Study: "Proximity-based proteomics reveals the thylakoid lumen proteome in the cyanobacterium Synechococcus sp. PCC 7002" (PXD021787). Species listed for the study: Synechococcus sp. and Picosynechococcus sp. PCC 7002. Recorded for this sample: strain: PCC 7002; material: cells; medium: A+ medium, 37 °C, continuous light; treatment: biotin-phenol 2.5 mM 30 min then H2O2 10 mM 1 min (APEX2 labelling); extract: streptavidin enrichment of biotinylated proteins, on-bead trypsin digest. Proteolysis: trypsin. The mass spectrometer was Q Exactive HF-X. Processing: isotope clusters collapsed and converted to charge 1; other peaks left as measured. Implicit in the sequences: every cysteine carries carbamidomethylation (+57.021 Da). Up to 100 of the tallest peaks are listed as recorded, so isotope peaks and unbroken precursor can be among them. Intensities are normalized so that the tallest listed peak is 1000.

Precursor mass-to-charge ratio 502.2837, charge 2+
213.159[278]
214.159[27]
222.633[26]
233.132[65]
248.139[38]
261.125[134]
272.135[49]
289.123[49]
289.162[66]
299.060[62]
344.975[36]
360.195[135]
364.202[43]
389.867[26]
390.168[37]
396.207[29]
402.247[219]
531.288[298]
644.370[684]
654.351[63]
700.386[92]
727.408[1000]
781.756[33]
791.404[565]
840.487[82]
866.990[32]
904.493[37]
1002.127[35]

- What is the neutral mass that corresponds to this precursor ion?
  The expression (m/z − 1.00728) × 2 evaluates to 1002.553 Da.

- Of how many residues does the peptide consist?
  It has 8 residues.

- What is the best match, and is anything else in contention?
  VIM(ox)LELNR, probability 0.95

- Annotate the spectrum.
  289.162 (y_2+ +NR); 402.247 (y_3+ +L); 531.288 (y_4+ +E); 644.370 (y_5+ +L); 791.404 (y_6+ +M(ox)); 396.207 (y_6++); 904.493 (y_7+ +I); 213.159 (b_2+ +VI); 360.195 (b_3+ +M(ox)); 272.135 (y_2-NH3+); 727.408 (y_6-CH4SO+); 233.132 (internal-IM(ox)-CO); 261.125 (internal-IM(ox)); 390.168 (internal-M(ox)LE)

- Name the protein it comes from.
  NAD(P)H-quinone oxidoreductase subunit H (ndhH, Q8KX37, Picosynechococcus sp.), residues 103 to 110 (not unique: other genes encoding it, 2).

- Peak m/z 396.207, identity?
  m/z 396.207 is assigned as y_6++, that is, the last 6 residues (MLELNR), charge 2+.